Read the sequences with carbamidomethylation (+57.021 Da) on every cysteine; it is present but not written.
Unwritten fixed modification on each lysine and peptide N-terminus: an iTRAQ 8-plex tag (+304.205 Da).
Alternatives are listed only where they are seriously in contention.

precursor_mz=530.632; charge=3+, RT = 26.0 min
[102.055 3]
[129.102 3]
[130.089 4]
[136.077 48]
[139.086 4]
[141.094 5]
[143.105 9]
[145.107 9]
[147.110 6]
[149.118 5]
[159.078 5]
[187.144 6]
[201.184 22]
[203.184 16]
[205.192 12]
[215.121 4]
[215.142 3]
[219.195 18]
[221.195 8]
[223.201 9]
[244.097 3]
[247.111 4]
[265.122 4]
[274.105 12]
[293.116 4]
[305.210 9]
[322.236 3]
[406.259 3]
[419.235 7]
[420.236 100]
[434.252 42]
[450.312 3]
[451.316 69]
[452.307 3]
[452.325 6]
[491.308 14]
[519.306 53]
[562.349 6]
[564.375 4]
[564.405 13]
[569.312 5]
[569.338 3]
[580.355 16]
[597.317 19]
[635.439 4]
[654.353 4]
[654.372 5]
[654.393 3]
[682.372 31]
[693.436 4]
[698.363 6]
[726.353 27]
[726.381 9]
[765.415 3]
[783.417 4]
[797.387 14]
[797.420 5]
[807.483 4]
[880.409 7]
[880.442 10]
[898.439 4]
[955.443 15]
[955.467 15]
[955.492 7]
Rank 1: DVYTGDALK, 99%
Mods: only the fixed ones | Bonds covered: 7 of 8 | Protein match: Proteasome subunit beta (PSMB1, A0ABI7YW52) | Taxon: Felis catus | Order not shown by the fragments: G5-D6
Peak annotations:
420.236	b1
451.316	y1
519.306	b2
136.077	imm(Y)
682.372	b3
955.467	b6
491.308	a2
564.405	y2
274.105	internal TGD
305.210	whole tag
654.372	a3
159.078	internal TG
783.417	b4
635.439	y3
807.483	y5
765.415	b4-18

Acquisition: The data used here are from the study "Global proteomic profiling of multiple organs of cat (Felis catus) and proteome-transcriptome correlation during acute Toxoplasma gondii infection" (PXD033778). The origin of the sample is Felis catus. Sample conditions: time: 7 days post-infection. Proteins were cut into peptides with trypsin. Measured on TripleTOF 5600.